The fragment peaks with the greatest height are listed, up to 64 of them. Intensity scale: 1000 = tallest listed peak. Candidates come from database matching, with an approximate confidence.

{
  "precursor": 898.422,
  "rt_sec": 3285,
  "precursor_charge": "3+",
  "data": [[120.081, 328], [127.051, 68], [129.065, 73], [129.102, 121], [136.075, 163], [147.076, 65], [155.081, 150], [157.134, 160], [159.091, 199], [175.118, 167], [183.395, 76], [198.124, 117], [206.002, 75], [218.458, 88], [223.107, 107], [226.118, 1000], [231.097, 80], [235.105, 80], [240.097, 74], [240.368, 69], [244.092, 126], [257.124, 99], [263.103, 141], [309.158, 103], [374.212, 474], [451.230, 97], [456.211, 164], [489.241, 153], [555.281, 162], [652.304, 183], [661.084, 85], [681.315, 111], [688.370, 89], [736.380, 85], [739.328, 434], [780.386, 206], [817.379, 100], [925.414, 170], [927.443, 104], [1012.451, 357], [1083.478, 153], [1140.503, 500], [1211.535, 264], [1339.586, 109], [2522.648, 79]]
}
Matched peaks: 175.118 = y1, 374.212 = y4, 489.241 = y5, 652.304 = y6, 739.328 = y7, 925.414 = y8, 1012.451 = y9, 1083.478 = y10, 1140.503 = y11, 1211.535 = y12, 1339.586 = y13, 157.134 = a2, 129.065 = int(GA), 155.081 = int(PG), 198.124 = int(PQ-CO), 226.118 = int(PQ), 231.097 = int(TE), 235.105 = int(FD-CO), 244.092 = int(DQ), 257.124 = int(QQ), 263.103 = int(FD), 451.230 = int(PQPGA), 120.081 = immonium F, 136.075 = immonium Y, 159.091 = immonium W
Sequence: ALPQPGATEVFDQQAGASWSYDAGAR, 90%
Calculated monoisotopic mass: 2692.2518 Da | Explained intensity: 74% | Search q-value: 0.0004 | Neutral mass: 2692.244 Da

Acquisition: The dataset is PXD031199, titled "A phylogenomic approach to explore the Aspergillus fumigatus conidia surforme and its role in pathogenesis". Recorded for this sample: material: conidial surface peptides (trypsin shaving); medium: potato dextrose agar. The proteins had been digested by trypsin. For these measurements the instrument was Q Exactive HF.